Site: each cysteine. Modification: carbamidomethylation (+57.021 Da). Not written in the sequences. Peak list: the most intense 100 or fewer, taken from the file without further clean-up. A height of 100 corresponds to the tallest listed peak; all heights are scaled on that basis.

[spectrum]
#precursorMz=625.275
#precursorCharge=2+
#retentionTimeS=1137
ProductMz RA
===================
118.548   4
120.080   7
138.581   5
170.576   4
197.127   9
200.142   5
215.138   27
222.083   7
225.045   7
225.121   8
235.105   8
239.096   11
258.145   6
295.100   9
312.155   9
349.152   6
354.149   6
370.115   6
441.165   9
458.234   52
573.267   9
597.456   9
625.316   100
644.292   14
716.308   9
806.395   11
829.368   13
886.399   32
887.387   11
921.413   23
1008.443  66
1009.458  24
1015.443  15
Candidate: FSEGGGAADPEGR
ID confidence: 99%
Mods: none
Matched intensity: 28%
Protein: ATPase family AAA domain-containing protein 3A homolog (bor, Q9VEX6)
Position in protein: 20-32
Species: Drosophila melanogaster
Precursor neutral mass: 1248.535 Da
Order not fixed by the main ion series: F1-S2, G5-A7, P10-R13
Matched peaks:
  458.234 y4
  573.267 y5
  644.292 y6
  829.368 y9
  886.399 y10
  1015.443 y11
  235.105 b2
  120.080 immonium F

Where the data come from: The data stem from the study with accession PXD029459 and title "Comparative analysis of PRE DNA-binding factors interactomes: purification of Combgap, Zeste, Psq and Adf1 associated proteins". The analysed material came from Drosophila melanogaster. Sample details: strain: S2 cells; material: nuclear extract; extract: immunoprecipitation eluate. The digesting enzyme was trypsin. The peptides were measured on Orbitrap Fusion Lumos.